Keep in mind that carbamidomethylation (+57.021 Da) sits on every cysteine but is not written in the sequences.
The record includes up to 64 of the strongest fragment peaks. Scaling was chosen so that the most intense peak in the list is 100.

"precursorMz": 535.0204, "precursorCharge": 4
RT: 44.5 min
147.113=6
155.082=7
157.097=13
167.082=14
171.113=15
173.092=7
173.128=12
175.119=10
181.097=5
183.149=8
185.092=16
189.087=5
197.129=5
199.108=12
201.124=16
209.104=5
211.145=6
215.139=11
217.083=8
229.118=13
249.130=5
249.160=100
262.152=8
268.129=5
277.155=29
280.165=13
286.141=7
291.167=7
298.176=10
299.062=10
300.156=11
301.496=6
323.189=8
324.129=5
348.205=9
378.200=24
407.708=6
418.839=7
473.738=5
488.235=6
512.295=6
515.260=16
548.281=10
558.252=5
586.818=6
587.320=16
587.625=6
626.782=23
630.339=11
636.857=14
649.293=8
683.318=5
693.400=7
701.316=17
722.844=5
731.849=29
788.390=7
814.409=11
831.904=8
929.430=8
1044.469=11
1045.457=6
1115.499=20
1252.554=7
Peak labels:
m/z 147.113: y1
m/z 291.167: y3
m/z 515.260: y5
m/z 701.316: y7
m/z 814.409: y8
m/z 407.708: y8++
m/z 929.430: y9
m/z 1044.469: y10
m/z 1115.499: y11
m/z 558.252: y11++
m/z 1252.554: y12
m/z 626.782: y12++
m/z 683.318: y13++
m/z 731.849: y14++
m/z 488.235: y14+++
m/z 788.390: y15++
m/z 831.904: y16++
m/z 277.155: b2
m/z 378.200: b3
m/z 249.130: y5-H2O++
m/z 722.844: y14-H2O++
m/z 249.160: a2
m/z 157.097: internal PS-CO
m/z 167.082: internal PS-H2O
m/z 171.113: internal LG
m/z 173.128: internal SL-CO
m/z 181.097: internal TP-H2O
m/z 183.149: internal LP-CO
m/z 185.092: internal PS
m/z 197.129: internal LT-H2O
m/z 199.108: internal TP
m/z 201.124: internal SL
m/z 209.104: internal HA
m/z 211.145: internal LP
m/z 215.139: internal LT
m/z 229.118: internal DL
m/z 268.129: internal TPS-H2O
m/z 280.165: internal PSL-H2O
m/z 286.141: internal TPS
m/z 298.176: internal PSL
m/z 300.156: internal LGE
m/z 324.129: internal HAD
m/z 348.205: internal PLH
m/z 649.293: internal PLHADD
Top candidate: YLTPSLPLHADDLGEHSGSK
Estimated confidence: confident
PTMs: none
Chemical formula: C94H145N25O32
Precursor error: +1.8 ppm
Intensity explained: 78%
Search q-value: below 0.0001
Source protein: AAA ATPase forming ring-shaped complexes (arc, A0ABY6I318)
Location: 430-449
Measured neutral mass: 2136.052 Da

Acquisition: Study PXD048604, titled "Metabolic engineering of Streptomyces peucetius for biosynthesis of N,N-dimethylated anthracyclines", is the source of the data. The sample is from Streptomyces peucetius subsp. caesius. Protein digestion was performed with trypsin. Instrument: Q Exactive HF, HCD.